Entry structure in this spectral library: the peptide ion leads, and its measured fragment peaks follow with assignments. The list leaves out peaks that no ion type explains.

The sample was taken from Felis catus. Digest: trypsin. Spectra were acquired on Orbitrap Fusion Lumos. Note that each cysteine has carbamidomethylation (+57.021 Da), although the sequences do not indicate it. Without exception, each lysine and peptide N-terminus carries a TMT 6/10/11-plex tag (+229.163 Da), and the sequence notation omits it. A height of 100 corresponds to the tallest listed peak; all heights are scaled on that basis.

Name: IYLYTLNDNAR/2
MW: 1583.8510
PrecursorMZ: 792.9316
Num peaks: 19
158.092 12 y_1-NH3
175.118 32 y_1
230.170 100 whole tag
315.259 31 a_1
343.172 8 y_3-NH3
343.253 53 b_1
360.198 41 y_3
506.317 32 b_2
619.400 30 b_3
782.461 18 b_4
803.397 14 y_7
865.496 9 b_5-H2O
883.510 31 b_5
966.462 21 y_8
996.596 10 b_6
1079.544 28 y_9
1225.666 7 b_8
1242.609 49 y_10
1339.713 7 b_9
Confidence: 0.99